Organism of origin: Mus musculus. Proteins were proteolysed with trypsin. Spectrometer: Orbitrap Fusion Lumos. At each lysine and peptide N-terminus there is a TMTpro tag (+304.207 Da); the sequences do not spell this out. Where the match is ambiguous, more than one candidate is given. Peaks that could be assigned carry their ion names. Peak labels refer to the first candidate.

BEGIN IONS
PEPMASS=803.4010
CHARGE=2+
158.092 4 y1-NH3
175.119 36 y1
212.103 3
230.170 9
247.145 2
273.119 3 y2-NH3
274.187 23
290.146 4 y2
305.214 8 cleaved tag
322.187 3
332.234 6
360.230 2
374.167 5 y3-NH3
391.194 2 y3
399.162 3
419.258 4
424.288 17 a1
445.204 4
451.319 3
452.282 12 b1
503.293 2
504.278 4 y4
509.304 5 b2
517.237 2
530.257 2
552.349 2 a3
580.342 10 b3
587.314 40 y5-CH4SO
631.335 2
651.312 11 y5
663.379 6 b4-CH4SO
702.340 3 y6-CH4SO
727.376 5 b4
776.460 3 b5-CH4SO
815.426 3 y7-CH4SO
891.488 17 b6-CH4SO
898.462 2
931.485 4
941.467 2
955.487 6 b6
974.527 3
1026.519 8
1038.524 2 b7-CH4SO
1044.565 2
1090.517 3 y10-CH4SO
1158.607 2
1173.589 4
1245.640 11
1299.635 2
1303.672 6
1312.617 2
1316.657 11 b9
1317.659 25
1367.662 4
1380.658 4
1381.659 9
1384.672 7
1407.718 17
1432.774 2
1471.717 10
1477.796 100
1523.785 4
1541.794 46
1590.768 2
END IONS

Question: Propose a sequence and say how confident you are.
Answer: FGAM[Oxidation]LDM[Oxidation]LTDR
Confidence: confident

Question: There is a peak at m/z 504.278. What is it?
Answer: Assignment for m/z 504.278: y4, i.e. the last 4 residues (LTDR), charge 1+.